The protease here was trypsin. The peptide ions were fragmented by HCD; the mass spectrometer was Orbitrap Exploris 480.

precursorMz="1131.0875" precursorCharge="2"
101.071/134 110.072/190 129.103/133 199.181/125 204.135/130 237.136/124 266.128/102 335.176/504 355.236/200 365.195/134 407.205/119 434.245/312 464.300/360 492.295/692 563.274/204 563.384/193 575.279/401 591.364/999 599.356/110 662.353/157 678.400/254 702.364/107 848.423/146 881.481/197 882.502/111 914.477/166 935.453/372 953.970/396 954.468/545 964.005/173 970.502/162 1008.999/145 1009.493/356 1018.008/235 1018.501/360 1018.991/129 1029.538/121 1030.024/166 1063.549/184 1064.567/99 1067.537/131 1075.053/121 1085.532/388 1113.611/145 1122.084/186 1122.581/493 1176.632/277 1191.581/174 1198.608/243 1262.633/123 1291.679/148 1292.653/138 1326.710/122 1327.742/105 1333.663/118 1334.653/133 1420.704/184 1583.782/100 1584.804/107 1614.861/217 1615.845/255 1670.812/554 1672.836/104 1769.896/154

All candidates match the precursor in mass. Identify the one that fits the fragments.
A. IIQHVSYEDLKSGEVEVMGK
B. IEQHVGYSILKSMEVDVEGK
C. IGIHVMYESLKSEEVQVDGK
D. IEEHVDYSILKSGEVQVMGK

Chosen: A (IIQHVSYEDLKSGEVEVMGK). The number of matched b and y ions is 25 for A, 2 for B, 1 for C and 5 for D.

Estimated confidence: 99%
Fragment matches: 591.364 is b5, 492.295 is b4, 1670.812 is y15, 954.468 is y17++ isotope, 335.176 is y3, 1122.581 is parent-NH3++, 953.970 is y17++, 1085.532 is b9, 935.453 is y9, 1018.501 is y18++ isotope, 464.300 is a4, 1009.493 is y18-NH3++, 434.245 is y4, 1176.632 is y11, 678.400 is b6, 1198.608 is b10, 1018.008 is y18++, 355.236 is b3, 110.072 is imm. H, 1122.084 is parent-H2O++, 1063.549 is y10, 1420.704 is y13, 964.005 is b17++, 914.477 is b16++, 970.502 is b8, 662.353 is y6, 1769.896 is y16, 1291.679 is y12, 848.423 is y8, 1008.999 is y18-H2O++, 101.071 is imm. Q, 365.195 is internal QHV, 129.103 is y1-H2O, 204.135 is y2, 199.181 is a2, 237.136 is internal HV, 1326.710 is b11, 266.128 is internal QH, 1583.782 is y14